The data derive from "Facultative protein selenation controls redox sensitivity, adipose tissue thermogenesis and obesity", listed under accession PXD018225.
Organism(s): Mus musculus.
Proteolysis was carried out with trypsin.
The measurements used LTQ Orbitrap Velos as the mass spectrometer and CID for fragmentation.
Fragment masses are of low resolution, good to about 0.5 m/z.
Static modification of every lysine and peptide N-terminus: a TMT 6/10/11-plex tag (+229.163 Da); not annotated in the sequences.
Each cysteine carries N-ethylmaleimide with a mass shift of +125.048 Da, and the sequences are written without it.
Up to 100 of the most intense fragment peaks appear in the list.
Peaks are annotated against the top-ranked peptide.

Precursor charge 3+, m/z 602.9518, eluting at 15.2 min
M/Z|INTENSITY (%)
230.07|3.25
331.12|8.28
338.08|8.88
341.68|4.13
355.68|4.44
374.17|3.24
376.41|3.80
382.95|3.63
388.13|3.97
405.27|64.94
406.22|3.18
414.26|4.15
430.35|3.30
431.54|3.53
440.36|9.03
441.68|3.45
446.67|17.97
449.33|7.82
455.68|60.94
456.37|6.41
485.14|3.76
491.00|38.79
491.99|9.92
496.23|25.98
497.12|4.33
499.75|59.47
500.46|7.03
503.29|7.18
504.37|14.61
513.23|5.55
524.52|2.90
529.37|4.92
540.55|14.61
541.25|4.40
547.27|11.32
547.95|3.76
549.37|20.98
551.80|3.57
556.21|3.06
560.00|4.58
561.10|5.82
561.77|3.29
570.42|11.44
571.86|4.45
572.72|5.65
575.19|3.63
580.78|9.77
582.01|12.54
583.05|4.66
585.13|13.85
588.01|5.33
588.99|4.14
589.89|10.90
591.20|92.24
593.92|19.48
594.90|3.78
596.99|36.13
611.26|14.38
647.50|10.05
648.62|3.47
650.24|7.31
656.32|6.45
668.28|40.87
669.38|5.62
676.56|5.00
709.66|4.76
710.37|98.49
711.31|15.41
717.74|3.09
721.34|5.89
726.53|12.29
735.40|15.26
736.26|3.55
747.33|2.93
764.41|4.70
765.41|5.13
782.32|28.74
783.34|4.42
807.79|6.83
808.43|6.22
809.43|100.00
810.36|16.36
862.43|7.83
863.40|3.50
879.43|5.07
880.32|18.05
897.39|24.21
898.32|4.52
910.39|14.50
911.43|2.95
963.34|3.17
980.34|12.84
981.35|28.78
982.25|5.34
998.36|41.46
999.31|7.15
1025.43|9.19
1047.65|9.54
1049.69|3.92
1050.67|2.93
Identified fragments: y(2) 338.08; y(4) 496.23; y(5) 611.26; y(6) 668.28; y(7) 782.32; y(8) 897.39; y(9) 998.36; y(9)^2+ 499.75; y(10)^2+ 549.37; b(1) 331.12; b(3) 547.27; b(4) 710.37; b(5) 809.43; b(5)^2+ 405.27; b(6) 910.39; b(6)^2+ 455.68; b(7) 1025.43; b(8)^2+ 570.42; b(12)^2+ 735.40; y(6)-18 650.24; y(8)-17 880.32; y(8)-18^2+ 440.36; y(9)-18 980.34; y(9)-17 981.35; b(7)-18^2+ 504.37; b(9)-18^2+ 589.89; b(10)-18^2+ 647.50; b(12)-18^2+ 726.53; p-18^3+ 596.99; y(4) iso1 497.12; y(6) iso1 669.38; b(4) iso1 711.31; y(7) iso1 783.34; b(5) iso1 810.36; y(8) iso1 898.32; b(6) iso1 911.43; y(9)-17 iso1 982.25; y(9) iso1 999.31
Candidate peptides:
- TDTYVTDNGDGTYR (high)
Elemental formula: C73[13C]4H116N19[15N]O30 | Precursor mass error: +3.6 ppm | Cleavages seen: 10 of 13 | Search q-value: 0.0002 | Order taken from the database: D2-T3, G11-T12, Y13-R14